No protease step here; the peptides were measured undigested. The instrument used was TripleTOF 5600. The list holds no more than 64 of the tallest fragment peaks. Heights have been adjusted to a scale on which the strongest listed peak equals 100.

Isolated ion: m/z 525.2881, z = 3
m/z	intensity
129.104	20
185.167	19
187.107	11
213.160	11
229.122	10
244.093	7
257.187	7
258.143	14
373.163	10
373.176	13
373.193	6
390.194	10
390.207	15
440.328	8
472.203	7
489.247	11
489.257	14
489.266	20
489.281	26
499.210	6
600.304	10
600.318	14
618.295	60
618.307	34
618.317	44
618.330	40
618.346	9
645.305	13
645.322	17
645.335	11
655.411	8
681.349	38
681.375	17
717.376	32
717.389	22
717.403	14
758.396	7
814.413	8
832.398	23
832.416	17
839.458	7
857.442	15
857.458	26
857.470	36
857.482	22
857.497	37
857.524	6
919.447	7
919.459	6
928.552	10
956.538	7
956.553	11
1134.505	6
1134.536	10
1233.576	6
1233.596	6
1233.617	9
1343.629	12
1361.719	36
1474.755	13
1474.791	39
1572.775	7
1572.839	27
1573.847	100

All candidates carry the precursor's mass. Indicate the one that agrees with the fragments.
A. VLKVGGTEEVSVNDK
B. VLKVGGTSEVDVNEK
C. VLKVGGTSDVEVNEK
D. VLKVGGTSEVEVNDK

Candidate C: VLKVGGTSDVEVNEK. The counts of b and y ions that match are 9 for A, 12 for B, 15 for C and 10 for D.

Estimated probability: 99%
Matched peaks:
129.10,y1-H2O
185.17,a2
213.16,b2
258.14,y2-H2O
373.18,y3-NH3
390.19,y3
440.33,b4
472.20,int(EVNE)
489.27,y4
600.30,y5-H2O
618.31,y5
655.41,b7
681.35,y13++
717.38,y6
832.40,y7
839.46,b9-H2O
857.47,b9
919.45,y8
928.55,a10
956.54,b10
1134.54,y11
1233.60,y12
1474.79,y14
1573.85,precursor